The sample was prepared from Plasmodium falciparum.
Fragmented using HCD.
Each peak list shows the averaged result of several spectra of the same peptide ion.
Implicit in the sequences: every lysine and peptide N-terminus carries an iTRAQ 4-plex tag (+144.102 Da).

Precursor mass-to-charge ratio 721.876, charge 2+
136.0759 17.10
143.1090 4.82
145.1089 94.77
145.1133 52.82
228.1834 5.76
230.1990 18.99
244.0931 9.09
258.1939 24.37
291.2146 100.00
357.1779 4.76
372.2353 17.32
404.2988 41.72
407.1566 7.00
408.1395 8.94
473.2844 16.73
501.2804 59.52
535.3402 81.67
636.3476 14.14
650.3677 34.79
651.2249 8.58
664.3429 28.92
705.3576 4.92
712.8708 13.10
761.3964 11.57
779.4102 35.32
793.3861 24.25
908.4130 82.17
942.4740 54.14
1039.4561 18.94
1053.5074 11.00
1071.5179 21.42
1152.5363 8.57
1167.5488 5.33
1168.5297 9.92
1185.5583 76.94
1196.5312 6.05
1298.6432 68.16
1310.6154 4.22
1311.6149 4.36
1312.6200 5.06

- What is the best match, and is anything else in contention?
  INEYEDMIK
Certainty: 99%
Not ruled out: n/a

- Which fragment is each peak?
  y1	291.2146
tag ion	145.1089
b6	908.4130
y3	535.3402
y8	1185.5583
b3	501.2804
y6	942.4740
y2	404.2988
y5	779.4102
y4	650.3677
b4	664.3429
b1	258.1939
b5	793.3861
y7	1071.5179
a1	230.1990
b7	1039.4561
b2	372.2353
imm(Y)	136.0759
a3	473.2844
a4	636.3476
parent-H2O^2	712.8708
y5-H2O	761.3964
y7-H2O	1053.5074
y8-NH3	1168.5297
internal NE	244.0931
internal YED	408.1395
b8	1152.5363
internal NEY	407.1566
y8-H2O	1167.5488

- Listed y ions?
  y1, y2, y3, y4, y5, y6, y7 and y8.